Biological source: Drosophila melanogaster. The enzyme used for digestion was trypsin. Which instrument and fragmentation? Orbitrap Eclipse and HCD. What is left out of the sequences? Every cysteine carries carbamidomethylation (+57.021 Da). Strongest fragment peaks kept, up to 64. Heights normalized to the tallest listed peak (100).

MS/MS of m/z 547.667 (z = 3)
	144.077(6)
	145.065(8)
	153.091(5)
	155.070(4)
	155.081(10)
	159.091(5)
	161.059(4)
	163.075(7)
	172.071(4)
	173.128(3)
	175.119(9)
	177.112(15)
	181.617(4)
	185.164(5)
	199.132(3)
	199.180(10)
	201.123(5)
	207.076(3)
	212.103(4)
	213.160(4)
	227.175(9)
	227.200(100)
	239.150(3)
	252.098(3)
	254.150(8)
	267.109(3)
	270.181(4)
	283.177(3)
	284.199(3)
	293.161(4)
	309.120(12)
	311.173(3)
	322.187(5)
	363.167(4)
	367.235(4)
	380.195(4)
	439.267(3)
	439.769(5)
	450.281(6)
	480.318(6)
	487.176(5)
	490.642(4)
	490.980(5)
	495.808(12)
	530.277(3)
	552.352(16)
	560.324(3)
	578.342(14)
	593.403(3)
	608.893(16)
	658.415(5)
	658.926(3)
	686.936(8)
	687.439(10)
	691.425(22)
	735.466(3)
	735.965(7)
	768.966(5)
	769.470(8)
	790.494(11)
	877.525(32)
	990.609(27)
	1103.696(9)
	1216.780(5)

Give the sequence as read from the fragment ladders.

Neutral precursor mass: 1639.979 Da, from m/z 547.667 at charge 3+.

The y ions, taken from the C-terminus, build up from water plus a proton (19.018):
y1 175.119: +156.101 = R
y2 322.187: +147.068 = F
y3 450.281: +128.094 = K
y4 578.342: +128.061 = Q
y5 691.425: +113.083 = L/I
y6 790.494: +99.069 = V
y7 877.525: +87.031 = S
y8 990.609: +113.084 = L/I
y9 1103.696: +113.087 = L/I
y10 1216.780: +113.084 = L/I
Spacing between the final y ion and MH+: 424.21 = an unresolved gap

Reading, N- to C-terminus: <424.21>LLLSVLQKFR (unresolved stretches are given as masses). L = Leu or Ile.

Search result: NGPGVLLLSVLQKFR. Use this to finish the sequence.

NGPGV weighs 424.207, for the gap of 424.21.
Calculated mass 1639.977 Da; observed 1639.979 Da.

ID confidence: near certain, 99%
What each peak is: 877.525 is y7, 990.609 is y8, 691.425 is y5, 608.893 is y10^2, 552.352 is y9^2, 578.342 is y4, 309.120 is b4-17, 495.808 is y8^2, 790.494 is y6, 199.180 is LL-28 internal, 687.439 is y12^2+i, 155.081 is GP internal, 227.175 is LL internal, 1103.696 is y9, 175.119 is y1, 254.150 is PGV internal, 686.936 is y12^2, 480.318 is PGVLL internal, 450.281 is y3, 144.077 is a2, 490.980 is y13^3+i, 1216.780 is y10, 201.123 is LS internal, 185.164 is VL-28 internal, 322.187 is y2, 270.181 is GVL internal, 213.160 is VL internal, 490.642 is y13^3, 172.071 is b2, 212.103 is GPG internal, 367.235 is PGVL internal, 735.466 is y13^2, 311.173 is GPGV internal, 252.098 is b3-17, 593.403 is PGVLLL internal, 173.128 is LS-28 internal, 439.267 is y7^2